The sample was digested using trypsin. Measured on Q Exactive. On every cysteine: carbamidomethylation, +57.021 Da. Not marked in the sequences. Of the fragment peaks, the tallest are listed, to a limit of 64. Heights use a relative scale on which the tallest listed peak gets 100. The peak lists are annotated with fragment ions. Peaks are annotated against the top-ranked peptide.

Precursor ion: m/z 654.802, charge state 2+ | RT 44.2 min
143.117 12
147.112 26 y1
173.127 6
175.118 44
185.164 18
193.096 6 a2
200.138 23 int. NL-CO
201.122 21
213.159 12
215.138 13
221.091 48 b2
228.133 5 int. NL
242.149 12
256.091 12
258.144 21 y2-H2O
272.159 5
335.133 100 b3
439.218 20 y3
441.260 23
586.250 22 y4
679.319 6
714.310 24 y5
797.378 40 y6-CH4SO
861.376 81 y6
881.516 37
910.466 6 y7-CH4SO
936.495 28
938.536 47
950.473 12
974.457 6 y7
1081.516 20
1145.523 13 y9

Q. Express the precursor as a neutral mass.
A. 1307.589 Da, i.e. (m/z − 1.00728) × 2.

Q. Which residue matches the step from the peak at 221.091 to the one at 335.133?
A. A gap of 114.042 fits asparagine (N), residue mass 114.043.

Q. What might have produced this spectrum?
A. {"YGNLFQM(ox)YEK": "99%"}

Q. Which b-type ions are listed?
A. b2 and b3.